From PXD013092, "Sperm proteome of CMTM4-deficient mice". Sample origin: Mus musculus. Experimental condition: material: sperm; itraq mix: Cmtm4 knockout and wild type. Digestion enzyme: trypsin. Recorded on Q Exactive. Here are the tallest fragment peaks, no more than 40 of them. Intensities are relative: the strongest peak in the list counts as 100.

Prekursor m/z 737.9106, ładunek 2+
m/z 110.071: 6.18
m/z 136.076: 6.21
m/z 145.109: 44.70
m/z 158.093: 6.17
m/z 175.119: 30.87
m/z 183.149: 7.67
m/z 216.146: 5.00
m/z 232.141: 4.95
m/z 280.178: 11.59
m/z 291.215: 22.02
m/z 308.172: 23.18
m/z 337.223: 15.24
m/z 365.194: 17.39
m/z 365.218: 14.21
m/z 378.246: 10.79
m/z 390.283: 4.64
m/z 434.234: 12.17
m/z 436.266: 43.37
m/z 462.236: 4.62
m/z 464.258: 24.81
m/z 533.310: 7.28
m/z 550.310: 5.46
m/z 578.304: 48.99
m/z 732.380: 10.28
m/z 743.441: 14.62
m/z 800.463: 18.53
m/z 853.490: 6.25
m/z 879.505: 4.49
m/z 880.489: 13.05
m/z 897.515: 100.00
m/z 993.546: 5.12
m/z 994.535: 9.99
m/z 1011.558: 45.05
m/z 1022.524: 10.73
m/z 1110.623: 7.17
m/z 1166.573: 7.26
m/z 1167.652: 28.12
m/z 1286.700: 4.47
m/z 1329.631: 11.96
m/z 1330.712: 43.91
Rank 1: [+144.1021]-YGVNPGPIVGTTR
Est. probability: 0.99
Chemical formula: C63[13C]3H107N18[15N]O19
Matched intensity: 77%
Bonds covered: 9 of 12
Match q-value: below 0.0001
Species: Mus musculus
Measured neutral mass: 1473.807 Da
Residues whose order the peaks leave open: P7-I8, G10-T12
Peak labels: 897.515 y9, 578.304 b4, 1011.558 y10, 145.109 whole tag, 436.266 a3, 175.119 y1, 1167.652 y12, 464.258 b3, 308.172 b1, 800.463 y8, 365.194 b2, 743.441 y7, 365.218 internal-PGPI, 880.489 y9-NH3, 434.234 y4, 280.178 a1, 732.380 b6, 994.535 y10-NH3, 533.310 y5, 1110.623 y11, 136.076 immonium Y, 158.093 y1-NH3, 550.310 a4, 993.546 y10-H2O, 879.505 y9-H2O